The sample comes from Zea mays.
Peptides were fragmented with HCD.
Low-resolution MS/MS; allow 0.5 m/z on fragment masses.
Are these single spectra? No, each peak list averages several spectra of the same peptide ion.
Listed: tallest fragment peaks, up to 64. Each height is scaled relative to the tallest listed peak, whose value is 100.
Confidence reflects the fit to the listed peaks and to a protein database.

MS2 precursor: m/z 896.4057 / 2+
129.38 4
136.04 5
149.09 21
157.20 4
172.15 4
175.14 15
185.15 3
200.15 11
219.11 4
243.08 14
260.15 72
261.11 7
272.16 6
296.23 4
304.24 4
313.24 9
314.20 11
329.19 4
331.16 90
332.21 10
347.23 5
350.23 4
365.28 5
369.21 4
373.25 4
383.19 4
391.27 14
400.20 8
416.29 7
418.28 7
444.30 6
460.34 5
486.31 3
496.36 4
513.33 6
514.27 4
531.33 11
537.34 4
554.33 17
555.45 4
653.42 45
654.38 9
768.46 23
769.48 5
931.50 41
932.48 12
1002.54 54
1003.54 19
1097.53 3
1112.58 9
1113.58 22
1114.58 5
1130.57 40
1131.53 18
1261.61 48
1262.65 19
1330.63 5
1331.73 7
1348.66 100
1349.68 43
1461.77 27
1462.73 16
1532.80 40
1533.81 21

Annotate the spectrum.
1348.66 = y11; 331.16 = b3; 260.15 = b2; 1002.54 = y8; 1261.61 = y10; 653.42 = y5; 1349.68 = y11 13C; 931.50 = y7; 1130.57 = y9; 1532.80 = y13; 1461.77 = y12; 768.46 = y6; 1113.58 = y9-NH3; 1533.81 = y13 13C; 1003.54 = y8 13C; 1262.65 = y10 13C; 1131.53 = y9 13C; 554.33 = y4; 1462.73 = y12 13C; 175.14 = y1; 243.08 = b2-NH3; 391.27 = y3; 932.48 = y7 13C; 314.20 = b3-NH3; 531.33 = b5; 654.38 = y5 13C; 1112.58 = y9-H2O; 313.24 = b3-H2O; 1331.73 = y11-NH3; 416.29 = a4; 444.30 = b4; 513.33 = b5-H2O; 1330.63 = y11-H2O; 1114.58 = y9-NH3 13C; 136.04 = imm(Y); 769.48 = y6 13C; 157.20 = y1-H2O; 373.25 = y3-H2O; 537.34 = y4-NH3; 304.24 = y2; 555.45 = y4 13C

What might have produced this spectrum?
MQALSMQAYDVYSER
Confidence: very high

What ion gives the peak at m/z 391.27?
m/z 391.27: y3, the last 3 residues (SER), charge 1+.

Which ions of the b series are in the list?
b2, b3, b4 and b5.